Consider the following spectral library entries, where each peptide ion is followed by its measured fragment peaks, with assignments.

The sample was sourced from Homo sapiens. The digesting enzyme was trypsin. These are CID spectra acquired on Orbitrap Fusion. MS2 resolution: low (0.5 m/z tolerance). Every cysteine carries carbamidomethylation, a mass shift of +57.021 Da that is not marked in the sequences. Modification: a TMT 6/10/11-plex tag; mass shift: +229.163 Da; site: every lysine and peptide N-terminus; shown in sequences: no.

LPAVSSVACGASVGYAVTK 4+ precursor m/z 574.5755
288.77|3 305.91|2
374.87|11 376.29|34(y(1))
377.26|6(y(1) isotope) 383.92|8
425.40|2 428.59|2
433.62|56 442.48|30(b(7) 2+)
465.72|2 468.72|2
471.64|2 474.29|3
477.79|100 483.98|5
492.21|3 512.42|2
527.61|5 540.85|2
550.68|5 556.65|2
558.18|22(b(9) 2+) 561.31|3
562.68|10(y(9) 2+) 565.86|16
582.69|5 586.47|6
591.68|17(y(10) 2+) 595.39|3
601.31|4 607.32|57
608.61|3 610.39|4(b(4))
622.16|17(b(11) 2+) 629.04|3
634.94|4 641.04|63
647.70|4 662.69|8
665.63|11(b(12) 2+) 671.70|42(y(11) 2+)
676.28|3 698.16|17
706.98|88(y(12) 2+) 715.07|6
716.05|2 743.28|5
744.07|9 756.71|3
766.42|11(b(6)-H2O) 767.54|5(b(6)-H2O isotope)
784.45|3(b(6)) 806.31|2
825.12|6 860.99|21
865.32|3 867.35|2
883.52|3(b(7)) 884.71|3
910.63|6 936.43|3
937.63|2 954.54|2(b(8))
Conf.: 0.99

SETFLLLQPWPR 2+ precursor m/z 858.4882
272.37|10 418.07|12
446.24|31(b(2)) 528.94|10
547.27|22(b(3)) 555.26|46(y(4))
556.10|11(y(4) isotope) 666.30|22(a(4) or y(5)-NH3)
676.19|12 683.31|29(y(5))
688.23|11 694.34|27(b(4))
714.00|10 779.40|10(a(5) or y(6)-NH3)
780.01|15 786.14|11
791.41|13 796.44|69(y(6))
797.75|17 801.54|12
807.41|69(b(5)) 811.73|14
824.93|11 825.61|15
826.44|12 829.06|18
830.28|13 835.24|12
836.39|17 840.46|31
842.62|22 844.94|11
846.65|15 847.27|16
849.72|39(parent-H2O 2+) 850.91|11
898.59|12 909.48|38(y(7))
920.60|84(b(6)) 947.31|16
953.73|10 978.04|12
1001.09|12 1022.57|36(y(8))
1024.71|12 1033.67|72(b(7))
1050.68|10 1074.86|10
1075.86|24 1085.64|10
1099.05|10 1100.01|15
1161.69|100(b(8)) 1169.67|29(y(9))
1270.71|65(y(10)) 1271.52|10(y(10) isotope)
1399.74|21(y(11)) 1444.77|10(b(10))
1486.89|27 1540.69|13
1557.92|36 1558.85|39
1559.84|21 1560.86|16
Conf.: 0.99

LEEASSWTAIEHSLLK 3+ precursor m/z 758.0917
376.22|41(y(1)) 405.09|20
414.21|32(y(9) 3+ or y(5) 2+) 433.27|12
469.45|10 472.28|5(b(2))
489.42|55(y(2)) 490.41|15(y(2) isotope)
499.94|15 507.87|7
532.32|6 534.92|6(y(7) 2+)
558.41|23(b(8)-H2O 2+ or y(13) 3+) 567.42|9(b(8) 2+)
570.65|7(y(8) 2+) 594.07|51(b(9)-H2O 2+)
601.35|9(b(3)) 602.42|51(y(3))
603.42|18(y(3) isotope) 672.49|15(y(4)-NH3 or b(4))
689.50|83(y(4)) 690.64|25(y(4) isotope)
713.89|6(y(10) 2+) 743.85|8
746.43|15 752.25|51(parent-H2O 3+)
778.75|10 792.74|49(b(12) 2+)
808.51|10(y(5)-H2O) 822.15|11
826.94|100(b(13)-H2O 2+) 828.53|12
836.31|78(b(13) 2+ or y(13) 2+) 846.39|16(b(6))
847.54|5(b(6) isotope) 856.40|6
883.40|27(b(14)-H2O 2+) 884.11|40
892.82|33(b(14) 2+) 937.51|6(y(6)-H2O)
949.37|48(b(15) 2+) 955.55|26(y(6))
956.65|19(y(6) isotope) 966.29|6
986.55|11 987.52|8
1014.50|5(b(7)-H2O) 1032.47|9(b(7))
1033.66|5(b(7) isotope) 1049.29|7
1057.92|18 1058.96|17
1068.67|7(y(7)) 1083.46|11
1133.63|10(b(8)) 1139.73|5(y(8))
1140.61|6 1186.59|7(b(9)-H2O)
1204.65|17(b(9)) 1205.66|11(b(9) isotope)
1317.77|16(b(10)) 1318.76|10(b(10) isotope)
1446.67|28(b(11)) 1447.76|25(b(11) isotope)
Conf.: 0.99

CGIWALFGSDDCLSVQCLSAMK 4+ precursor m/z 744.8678
376.21|34(y(1)) 377.03|8(y(1) isotope)
465.80|12 507.33|61(y(2))
508.24|17(y(2) isotope) 534.44|6
539.54|19 560.45|6
567.93|9 569.05|5
578.29|17(y(3)) 611.30|8
613.33|5 627.07|12(y(9) 2+)
651.63|5 665.41|21(y(4))
666.30|5(y(4) isotope) 674.68|11
683.52|5(y(10) 2+) 690.40|8
697.71|5 705.68|7
722.58|6 728.17|15
729.51|6 734.86|16
736.48|7 763.00|15
763.84|7 765.88|10
771.86|29 772.92|7
779.61|6 788.26|6
794.59|13 795.25|12
800.74|34 807.36|6
812.21|7 812.98|5
817.27|15(b(5)) 818.47|100
819.87|12 820.98|9
824.53|33 863.12|10(b(13) 2+)
864.32|9 868.05|28
868.84|9 930.38|10(b(6))
931.44|17 932.55|9
941.50|8 947.34|24
948.21|16 950.54|13(y(15) 2+)
951.40|19 1020.98|5
1024.41|5 1077.53|7(b(7))
1078.72|6(b(7) isotope) 1079.67|6
1100.85|5 1101.58|9
Conf.: 0.99

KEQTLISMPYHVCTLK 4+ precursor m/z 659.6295
231.17|5 358.83|5
376.17|14(y(1)) 439.37|5
460.29|4 473.38|6
489.35|14(y(2)) 493.70|5
529.99|7 581.67|6
586.65|18(b(6) 2+) 587.41|17
588.29|5 590.14|17
591.64|10 596.76|100(b(11) 3+)
602.15|4 613.87|8
619.72|4 620.55|7
621.34|15 624.54|20
629.98|61(b(7) 2+) 633.12|27
645.06|4 649.02|14
673.29|6 674.04|11
677.99|4 680.11|6
683.14|26 686.48|8
687.15|12 689.65|4(y(9) 2+)
695.28|4 696.04|40
709.67|8 711.06|7
716.96|11 733.32|13(y(10) 2+ or y(4)-NH3)
738.96|7 748.41|4
750.44|52(y(4)) 751.35|19(y(4) isotope)
752.21|11 789.90|6
801.18|6 802.58|4
811.71|6 812.35|11
821.30|5 825.65|46(b(10) 2+)
826.56|39 827.48|51(b(3)-NH3)
831.14|4 849.42|17(y(5))
850.46|11(y(5) isotope) 851.18|8
852.12|7 889.75|4
894.08|4(b(11) 2+) 894.75|6
945.00|5 979.11|4
Conf.: 0.99